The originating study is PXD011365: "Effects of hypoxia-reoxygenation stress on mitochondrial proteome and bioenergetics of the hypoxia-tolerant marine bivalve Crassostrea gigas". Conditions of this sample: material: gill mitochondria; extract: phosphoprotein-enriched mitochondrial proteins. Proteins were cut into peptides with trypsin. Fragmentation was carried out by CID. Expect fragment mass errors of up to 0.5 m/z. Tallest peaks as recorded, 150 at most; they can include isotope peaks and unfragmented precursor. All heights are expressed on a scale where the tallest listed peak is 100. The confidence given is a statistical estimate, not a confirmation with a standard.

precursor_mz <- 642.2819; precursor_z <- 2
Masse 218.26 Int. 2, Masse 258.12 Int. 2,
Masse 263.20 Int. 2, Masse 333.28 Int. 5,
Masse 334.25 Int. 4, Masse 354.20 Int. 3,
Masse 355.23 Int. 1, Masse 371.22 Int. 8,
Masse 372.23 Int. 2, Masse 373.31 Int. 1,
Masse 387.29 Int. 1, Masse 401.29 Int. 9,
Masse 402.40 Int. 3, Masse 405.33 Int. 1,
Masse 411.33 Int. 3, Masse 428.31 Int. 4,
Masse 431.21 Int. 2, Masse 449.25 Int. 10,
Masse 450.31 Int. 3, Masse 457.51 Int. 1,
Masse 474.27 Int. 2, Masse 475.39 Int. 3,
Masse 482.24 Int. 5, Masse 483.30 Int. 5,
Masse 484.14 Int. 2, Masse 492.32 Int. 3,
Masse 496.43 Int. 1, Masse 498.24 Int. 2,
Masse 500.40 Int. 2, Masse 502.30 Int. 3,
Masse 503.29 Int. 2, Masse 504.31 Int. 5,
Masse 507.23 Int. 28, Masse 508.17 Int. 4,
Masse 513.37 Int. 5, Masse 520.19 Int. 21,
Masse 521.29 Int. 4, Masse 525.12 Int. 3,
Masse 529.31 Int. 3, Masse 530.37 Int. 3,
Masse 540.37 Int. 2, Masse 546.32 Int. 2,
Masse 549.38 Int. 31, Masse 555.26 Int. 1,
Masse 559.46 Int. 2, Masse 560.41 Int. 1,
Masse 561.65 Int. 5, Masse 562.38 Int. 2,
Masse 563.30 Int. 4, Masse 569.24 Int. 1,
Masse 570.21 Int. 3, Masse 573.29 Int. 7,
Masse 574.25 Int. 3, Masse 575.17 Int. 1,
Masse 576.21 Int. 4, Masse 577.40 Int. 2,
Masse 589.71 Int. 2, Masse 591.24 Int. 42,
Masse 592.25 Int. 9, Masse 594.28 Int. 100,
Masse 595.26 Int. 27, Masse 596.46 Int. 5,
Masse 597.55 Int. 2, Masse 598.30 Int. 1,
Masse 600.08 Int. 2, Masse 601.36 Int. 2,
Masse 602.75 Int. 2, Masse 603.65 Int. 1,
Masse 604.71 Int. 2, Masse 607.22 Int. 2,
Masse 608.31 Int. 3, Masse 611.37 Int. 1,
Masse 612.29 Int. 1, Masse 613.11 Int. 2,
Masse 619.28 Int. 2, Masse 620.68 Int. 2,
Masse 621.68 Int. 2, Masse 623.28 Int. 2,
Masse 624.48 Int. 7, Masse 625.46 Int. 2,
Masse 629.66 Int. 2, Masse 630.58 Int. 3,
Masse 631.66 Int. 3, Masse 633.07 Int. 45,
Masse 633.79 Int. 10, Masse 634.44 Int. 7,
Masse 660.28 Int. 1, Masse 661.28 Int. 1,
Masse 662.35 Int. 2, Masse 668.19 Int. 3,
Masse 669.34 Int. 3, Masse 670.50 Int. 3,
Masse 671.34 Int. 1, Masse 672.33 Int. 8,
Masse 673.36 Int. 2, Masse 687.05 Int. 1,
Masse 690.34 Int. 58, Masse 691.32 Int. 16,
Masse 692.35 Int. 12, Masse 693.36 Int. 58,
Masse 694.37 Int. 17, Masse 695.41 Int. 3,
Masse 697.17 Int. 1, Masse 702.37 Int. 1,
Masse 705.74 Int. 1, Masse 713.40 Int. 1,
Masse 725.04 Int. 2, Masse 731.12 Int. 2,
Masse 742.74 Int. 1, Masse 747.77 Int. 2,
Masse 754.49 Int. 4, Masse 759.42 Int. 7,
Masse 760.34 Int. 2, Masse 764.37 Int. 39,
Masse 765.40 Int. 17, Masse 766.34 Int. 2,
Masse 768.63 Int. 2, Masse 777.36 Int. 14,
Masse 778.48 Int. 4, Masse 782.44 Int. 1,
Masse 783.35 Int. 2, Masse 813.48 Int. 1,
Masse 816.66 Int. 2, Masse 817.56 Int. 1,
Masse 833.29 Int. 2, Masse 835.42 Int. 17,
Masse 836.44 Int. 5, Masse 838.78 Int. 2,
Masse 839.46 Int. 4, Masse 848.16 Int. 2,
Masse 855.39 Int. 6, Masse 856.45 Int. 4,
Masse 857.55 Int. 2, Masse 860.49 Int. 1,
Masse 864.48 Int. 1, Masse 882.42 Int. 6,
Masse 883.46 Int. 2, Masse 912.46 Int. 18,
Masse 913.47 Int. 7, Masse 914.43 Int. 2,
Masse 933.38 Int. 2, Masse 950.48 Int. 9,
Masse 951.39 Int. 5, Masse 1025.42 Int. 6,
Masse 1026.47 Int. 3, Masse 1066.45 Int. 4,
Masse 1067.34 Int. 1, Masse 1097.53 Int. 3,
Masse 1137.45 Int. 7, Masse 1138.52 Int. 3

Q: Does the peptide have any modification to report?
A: Yes, this peptide carries propionamide on C9.

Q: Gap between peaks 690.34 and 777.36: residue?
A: The gap amounts to 87.02; the matching residue is serine (S) at residue mass 87.03.

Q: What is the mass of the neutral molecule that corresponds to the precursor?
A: Multiplying (m/z − 1.00728) by 2 gives a neutral mass of 1282.549 Da.

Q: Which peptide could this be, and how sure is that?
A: ADFDAAVSC[Propionamide]DAK
How sure: 90%
Next best: none

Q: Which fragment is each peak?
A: 218.26 (y2), 333.28 (y3), 431.21 (b4-18), 449.25 (b4), 450.31 (b4 iso1), 492.32 (a5), 502.30 (b5-18), 507.23 (y4), 508.17 (y4 iso1), 520.19 (b5), 521.29 (b5 iso1), 549.38 (y10^2+), 563.30 (a6), 573.29 (b6-18), 591.24 (b6), 592.25 (b6 iso1), 594.28 (y5), 595.26 (y5 iso1), 633.07 (parent-18^2+), 672.33 (b7-18), 673.36 (b7-18 iso1), 690.34 (b7), 691.32 (b7 iso1), 693.36 (y6), 694.37 (y6 iso1), 759.42 (b8-18), 760.34 (b8-18 iso1), 764.37 (y7), 765.40 (y7 iso1), 777.36 (b8), 778.48 (b8 iso1), 835.42 (y8), 836.44 (y8 iso1), 950.48 (y9), 1066.45 (b10), 1067.34 (b10 iso1), 1097.53 (y10), 1137.45 (b11), 1138.52 (b11 iso1)

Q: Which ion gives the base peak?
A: m/z: 594.28 | Ion: y5 | Description: the last 5 residues (SCDAK), charge 1+

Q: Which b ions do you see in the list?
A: b4, b5, b6, b7, b8, b10 and b11.